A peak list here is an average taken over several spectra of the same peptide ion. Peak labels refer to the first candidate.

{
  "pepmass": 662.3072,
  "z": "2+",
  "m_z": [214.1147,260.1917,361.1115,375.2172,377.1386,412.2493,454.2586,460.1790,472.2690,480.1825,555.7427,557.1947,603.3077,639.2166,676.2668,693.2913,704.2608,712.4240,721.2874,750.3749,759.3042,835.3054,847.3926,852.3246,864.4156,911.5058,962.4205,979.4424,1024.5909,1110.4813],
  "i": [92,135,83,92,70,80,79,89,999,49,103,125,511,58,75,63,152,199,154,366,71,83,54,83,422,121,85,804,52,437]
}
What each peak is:
- 472.2690: y4
- 979.4424: y8
- 603.3077: y5
- 1110.4813: y9
- 864.4156: y7
- 750.3749: y6
- 721.2874: b7
- 704.2608: b7-NH3
- 260.1917: y2
- 557.1947: b6-NH3
- 555.7427: y9^2
- 375.2172: y3
- 214.1147: b3
- 460.1790: b5
- 962.4205: y8-NH3
- 852.3246: b8
- 361.1115: internal MDN
- 835.3054: b8-NH3
- 454.2586: y4-H2O
- 377.1386: internal DNF
- 693.2913: a7
- 847.3926: y7-NH3
ID: GGVMDNFMPDLK
Chance of being right: 0.99
PTMs: none
Formula: C57H90N14O18S2
Monoisotopic mass: 1322.5999 Da
Matched intensity: 88%
Order not shown by the fragments: G1-V3, L11-K12

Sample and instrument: Organism: Zea mays. Note that fragmentation was by CID.